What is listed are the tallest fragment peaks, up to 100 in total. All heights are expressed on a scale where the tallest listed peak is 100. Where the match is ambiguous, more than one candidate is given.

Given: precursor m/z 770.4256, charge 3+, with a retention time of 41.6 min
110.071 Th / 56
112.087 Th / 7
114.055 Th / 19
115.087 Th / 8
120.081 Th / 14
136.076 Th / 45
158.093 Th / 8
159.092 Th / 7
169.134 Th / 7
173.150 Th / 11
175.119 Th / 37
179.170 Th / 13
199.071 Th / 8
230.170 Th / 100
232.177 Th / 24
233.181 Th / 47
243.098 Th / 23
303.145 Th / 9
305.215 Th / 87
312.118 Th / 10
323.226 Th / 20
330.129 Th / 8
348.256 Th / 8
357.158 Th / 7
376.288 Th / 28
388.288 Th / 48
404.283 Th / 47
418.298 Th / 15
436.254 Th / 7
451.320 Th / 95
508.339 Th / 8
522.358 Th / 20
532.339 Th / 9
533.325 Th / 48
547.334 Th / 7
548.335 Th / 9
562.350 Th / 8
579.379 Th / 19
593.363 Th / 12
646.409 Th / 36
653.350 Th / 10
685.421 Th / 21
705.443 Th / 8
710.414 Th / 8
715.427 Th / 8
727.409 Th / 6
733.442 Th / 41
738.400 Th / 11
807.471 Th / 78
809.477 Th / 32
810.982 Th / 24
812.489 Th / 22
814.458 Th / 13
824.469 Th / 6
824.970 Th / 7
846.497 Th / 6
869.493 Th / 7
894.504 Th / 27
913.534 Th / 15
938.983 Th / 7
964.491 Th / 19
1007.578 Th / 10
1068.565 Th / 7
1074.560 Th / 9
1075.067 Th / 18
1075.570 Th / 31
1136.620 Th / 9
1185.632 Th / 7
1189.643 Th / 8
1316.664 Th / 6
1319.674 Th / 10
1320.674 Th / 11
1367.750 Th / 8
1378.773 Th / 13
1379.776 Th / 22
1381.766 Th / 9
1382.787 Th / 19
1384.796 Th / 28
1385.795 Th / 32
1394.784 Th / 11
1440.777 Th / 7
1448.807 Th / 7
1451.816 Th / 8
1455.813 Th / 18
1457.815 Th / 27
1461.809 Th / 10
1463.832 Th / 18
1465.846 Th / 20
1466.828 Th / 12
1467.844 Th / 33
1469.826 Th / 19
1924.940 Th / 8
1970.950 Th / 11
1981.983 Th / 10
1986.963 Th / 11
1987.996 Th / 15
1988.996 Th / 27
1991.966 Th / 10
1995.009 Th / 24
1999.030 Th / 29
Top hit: [+42.0106]-AESSDK[+304.2071]LYRVEYAK[+304.2071] - 90%
Modifications: acetylation on the N-terminus, a TMTpro tag on K6 and a TMTpro tag on K14
Chemical formula: C91[13C]14H167N21[15N]4O32
Monoisotopic mass: 2308.2560 Da
Precursor mass error: -0.4 ppm
Share of listed intensity explained: 19%
Cleavages seen: 9 of 13
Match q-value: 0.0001
Taxon: Homo sapiens
Fragment matches:
451.320 y1+
305.215 cleaved tag
136.076 Imm-Y
243.098 b2+
685.421 y3+
522.358 y2+
964.491 b6+
114.055 b1+
913.534 y5+
814.458 y4+
312.118 b3-H2O+
330.129 b3+
112.087 Imm-R-NH3

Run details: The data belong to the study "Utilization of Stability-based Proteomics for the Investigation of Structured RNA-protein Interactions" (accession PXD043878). The biological material was derived from Homo sapiens. The sample: strain: LNCaP; material: nuclear lysate. The enzyme used for digestion was trypsin. The instrument in this experiment was Orbitrap Exploris 480; ions were fragmented by HCD.